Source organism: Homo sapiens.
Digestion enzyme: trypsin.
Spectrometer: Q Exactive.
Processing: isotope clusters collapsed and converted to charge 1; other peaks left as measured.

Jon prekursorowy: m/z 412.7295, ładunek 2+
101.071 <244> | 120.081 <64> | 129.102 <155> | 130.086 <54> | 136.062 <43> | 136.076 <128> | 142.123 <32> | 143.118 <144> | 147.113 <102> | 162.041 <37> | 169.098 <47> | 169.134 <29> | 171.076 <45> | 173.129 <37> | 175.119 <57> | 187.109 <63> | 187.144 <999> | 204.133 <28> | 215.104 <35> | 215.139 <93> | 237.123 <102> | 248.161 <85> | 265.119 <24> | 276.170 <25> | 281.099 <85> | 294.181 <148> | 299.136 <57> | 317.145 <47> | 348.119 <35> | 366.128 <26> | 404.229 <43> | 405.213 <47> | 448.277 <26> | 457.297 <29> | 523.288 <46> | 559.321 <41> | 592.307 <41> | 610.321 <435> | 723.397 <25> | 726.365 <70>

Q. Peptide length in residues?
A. Its length is 7 residues.

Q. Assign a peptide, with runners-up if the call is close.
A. TLSTQFK
ID confidence: confident

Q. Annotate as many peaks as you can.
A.
101.071,immonium Q
120.081,immonium F
129.102,y1-H2O+
130.086,y1-NH3+
147.113,y1+
187.144,a2+
215.139,b2+
276.170,y2-H2O+
294.181,y2+
299.136,int STQ-H2O
317.145,int STQ
404.229,y3-H2O+
405.213,y3-NH3+
523.288,y4+
592.307,y5-H2O+
610.321,y5+
723.397,y6+

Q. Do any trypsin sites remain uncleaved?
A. None.

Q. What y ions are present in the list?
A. y1, y2, y4, y5 and y6.

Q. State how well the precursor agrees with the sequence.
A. Computed m/z 412.7293, giving +0.6 ppm error.